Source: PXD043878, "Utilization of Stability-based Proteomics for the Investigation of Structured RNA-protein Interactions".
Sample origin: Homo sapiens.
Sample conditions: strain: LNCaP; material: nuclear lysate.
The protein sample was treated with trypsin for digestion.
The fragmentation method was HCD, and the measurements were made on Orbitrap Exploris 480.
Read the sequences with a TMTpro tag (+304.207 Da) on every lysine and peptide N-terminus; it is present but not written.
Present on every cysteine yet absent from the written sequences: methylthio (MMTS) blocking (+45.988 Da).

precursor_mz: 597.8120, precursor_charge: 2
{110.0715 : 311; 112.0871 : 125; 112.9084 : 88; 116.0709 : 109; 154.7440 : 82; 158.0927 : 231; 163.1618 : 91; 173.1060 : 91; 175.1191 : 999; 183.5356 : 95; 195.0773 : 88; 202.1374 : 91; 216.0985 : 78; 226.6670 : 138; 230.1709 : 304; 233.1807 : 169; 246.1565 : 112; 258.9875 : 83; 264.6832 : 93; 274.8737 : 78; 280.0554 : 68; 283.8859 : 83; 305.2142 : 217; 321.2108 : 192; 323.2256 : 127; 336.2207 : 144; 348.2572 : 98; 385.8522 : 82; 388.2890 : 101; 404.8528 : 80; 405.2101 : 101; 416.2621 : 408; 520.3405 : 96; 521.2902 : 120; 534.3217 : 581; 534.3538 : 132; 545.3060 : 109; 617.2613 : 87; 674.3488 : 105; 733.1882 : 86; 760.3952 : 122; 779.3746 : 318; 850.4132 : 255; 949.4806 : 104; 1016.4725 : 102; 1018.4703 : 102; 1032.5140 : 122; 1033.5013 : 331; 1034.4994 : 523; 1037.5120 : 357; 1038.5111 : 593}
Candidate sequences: {"SEEEVAAR": "probable"}
Mods: only the fixed ones
Formula: C43[13C]7H84N12[15N]2O19
Calculated mass: 1193.6213 Da
Share of listed intensity explained: 30%
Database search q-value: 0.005
Taxon: Homo sapiens
Peak annotations: 112.09 (immonium R-NH3) | 158.09 (y1-NH3) | 175.12 (y1) | 246.16 (y2) | 305.21 (whole tag) | 416.26 (y4) | 521.29 (b2) | 545.31 (y5) | 674.35 (y6) | 779.37 (b4) | 949.48 (b6)